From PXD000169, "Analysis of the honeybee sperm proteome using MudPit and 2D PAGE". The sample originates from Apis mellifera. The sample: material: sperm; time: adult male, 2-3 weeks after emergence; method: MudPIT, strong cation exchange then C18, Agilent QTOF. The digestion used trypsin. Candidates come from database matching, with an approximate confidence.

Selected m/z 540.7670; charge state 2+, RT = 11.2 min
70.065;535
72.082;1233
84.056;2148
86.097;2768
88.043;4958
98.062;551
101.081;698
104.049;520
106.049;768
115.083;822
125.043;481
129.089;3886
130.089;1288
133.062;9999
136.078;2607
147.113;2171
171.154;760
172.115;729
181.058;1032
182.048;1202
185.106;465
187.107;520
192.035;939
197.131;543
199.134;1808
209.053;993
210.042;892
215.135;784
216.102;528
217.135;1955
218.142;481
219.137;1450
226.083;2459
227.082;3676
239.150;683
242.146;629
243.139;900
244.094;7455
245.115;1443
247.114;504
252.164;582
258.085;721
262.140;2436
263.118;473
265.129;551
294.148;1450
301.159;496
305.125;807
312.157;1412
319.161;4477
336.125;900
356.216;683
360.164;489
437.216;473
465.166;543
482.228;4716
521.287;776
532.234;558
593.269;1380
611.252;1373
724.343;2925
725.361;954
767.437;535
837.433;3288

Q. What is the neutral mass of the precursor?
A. Applying (m/z − 1.00728) × 2 yields 1079.519 Da.

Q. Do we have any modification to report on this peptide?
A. None.

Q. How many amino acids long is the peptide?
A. It has 9 residues.

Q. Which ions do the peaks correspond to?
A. {"147.113": "y1 +K", "262.140": "y2 +D", "319.161": "y3 +G", "482.228": "y4 +Y", "724.343": "y6 +LE", "837.433": "y7 +I", "244.094": "b2 +DQ", "130.089": "y1-NH3", "245.115": "y2-NH3", "593.269": "y5-H2O", "226.083": "b2-H2O", "216.102": "a2", "242.146": "int QI", "336.125": "int YGD", "356.216": "int ILE", "465.166": "int EYGD", "86.097": "imm L/I", "136.078": "imm Y"}

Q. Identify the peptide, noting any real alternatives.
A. DQILEYGDK (90%)

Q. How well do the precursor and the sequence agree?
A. Computed m/z 540.7640, giving +5.5 ppm error.